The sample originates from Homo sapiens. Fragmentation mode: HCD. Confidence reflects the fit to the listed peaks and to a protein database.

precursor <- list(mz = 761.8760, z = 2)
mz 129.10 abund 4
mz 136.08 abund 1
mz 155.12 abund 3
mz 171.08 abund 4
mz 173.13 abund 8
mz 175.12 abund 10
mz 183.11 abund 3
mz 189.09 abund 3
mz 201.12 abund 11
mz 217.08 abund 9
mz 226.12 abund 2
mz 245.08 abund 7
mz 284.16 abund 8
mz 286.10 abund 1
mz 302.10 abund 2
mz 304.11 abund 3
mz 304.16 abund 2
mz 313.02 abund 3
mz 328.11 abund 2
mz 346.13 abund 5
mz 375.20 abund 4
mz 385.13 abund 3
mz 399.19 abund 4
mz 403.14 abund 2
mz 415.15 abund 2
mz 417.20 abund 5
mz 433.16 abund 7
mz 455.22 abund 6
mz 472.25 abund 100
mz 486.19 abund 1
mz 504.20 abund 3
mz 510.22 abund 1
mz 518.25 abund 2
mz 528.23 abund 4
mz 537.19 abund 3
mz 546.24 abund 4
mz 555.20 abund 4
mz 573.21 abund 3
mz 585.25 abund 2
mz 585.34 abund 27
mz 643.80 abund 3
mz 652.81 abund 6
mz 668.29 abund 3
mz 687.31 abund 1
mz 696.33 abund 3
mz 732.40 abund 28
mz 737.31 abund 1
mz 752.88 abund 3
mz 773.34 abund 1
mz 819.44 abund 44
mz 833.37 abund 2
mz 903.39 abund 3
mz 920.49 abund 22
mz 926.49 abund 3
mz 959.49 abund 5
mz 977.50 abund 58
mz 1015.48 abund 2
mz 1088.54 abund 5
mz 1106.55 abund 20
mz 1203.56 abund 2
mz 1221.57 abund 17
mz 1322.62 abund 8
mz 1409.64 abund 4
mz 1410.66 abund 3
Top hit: LSTDEGTSFLPAER, 0.99
PTMs: none
Formula: C65H103N17O25
Monoisotopic mass: 1521.7311 Da
Intensity explained: 88%
Protein: Sialidase-4 (NEU4, Q8WWR8)
Location: 252-265
Species: Homo sapiens
Observed mass: 1521.737 Da
Peak identities: y1 = 175.12 | y2 = 304.16 | y3 = 375.20 | y4 = 472.25 | y5 = 585.34 | y6 = 732.40 | y7 = 819.44 | y8 = 920.49 | y9 = 977.50 | y10 = 1106.55 | y11 = 1221.57 | y12 = 1322.62 | b2 = 201.12 | b4 = 417.20 | b5 = 546.24 | y4-17 = 455.22 | y9-18 = 959.49 | y10-18 = 1088.54 | y11-18 = 1203.56 | y12-18^2 = 652.81 | y13-18^2 = 696.33 | b2-18 = 183.11 | b3-18 = 284.16 | b4-18 = 399.19 | b5-18 = 528.23 | b6-18 = 585.25 | b8-18 = 773.34 | a2 = 173.13 | a5 = 518.25 | ST-18 internal = 171.08 | ST internal = 189.09 | TD internal = 217.08 | DE internal = 245.08 | STD-18 internal = 286.10 | DEG internal = 302.10 | STD internal = 304.11 | TDE-18 internal = 328.11 | TDE internal = 346.13 | TDEG internal = 403.14 | STDE internal = 433.16